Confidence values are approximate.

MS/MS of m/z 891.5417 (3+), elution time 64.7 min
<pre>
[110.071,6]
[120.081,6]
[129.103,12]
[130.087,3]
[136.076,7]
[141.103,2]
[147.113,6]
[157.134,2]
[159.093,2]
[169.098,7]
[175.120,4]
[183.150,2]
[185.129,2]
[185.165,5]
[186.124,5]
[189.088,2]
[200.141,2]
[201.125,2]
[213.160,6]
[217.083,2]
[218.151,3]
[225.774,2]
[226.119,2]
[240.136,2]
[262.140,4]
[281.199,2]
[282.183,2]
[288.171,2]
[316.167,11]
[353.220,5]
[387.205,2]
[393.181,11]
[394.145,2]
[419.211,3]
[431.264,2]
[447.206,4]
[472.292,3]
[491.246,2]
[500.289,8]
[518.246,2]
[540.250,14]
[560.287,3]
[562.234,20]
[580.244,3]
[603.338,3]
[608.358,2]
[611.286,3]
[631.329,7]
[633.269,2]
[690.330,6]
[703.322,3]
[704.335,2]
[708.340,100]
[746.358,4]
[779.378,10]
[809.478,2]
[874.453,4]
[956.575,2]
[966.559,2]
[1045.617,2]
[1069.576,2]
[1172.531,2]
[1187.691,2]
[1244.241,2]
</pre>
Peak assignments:
147.11	y1+ +K
218.15	y2+ +A
431.26	y4+ +NV
956.58	y9+
1045.62	y20++
1187.69	y23++ +NGI
1244.24	y24++ +L
186.12	b2+ +GK
809.48	b16++
129.10	y1-H2O+
130.09	y1-NH3+
200.14	y2-H2O+
201.13	y2-NH3+
169.10	b2-NH3+
281.20	b3-H2O+
282.18	b3-NH3+
141.10	b3-H2O++
Suggested sequence: GKLNGIALRVPTPNVSVVDLVVNVAK (very likely, 90%)
Mass error: +10.6 ppm
Share of listed intensity explained: 15%
Bond coverage: 8 of 25
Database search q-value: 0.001
Measured neutral mass: 2671.603 Da
Stretches of unproven order: G1-K2, N4-I6, A7-S16, V18-V22, N23-V24

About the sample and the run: Proteins were subjected to digestion with trypsin. Ion dissociation was performed by HCD.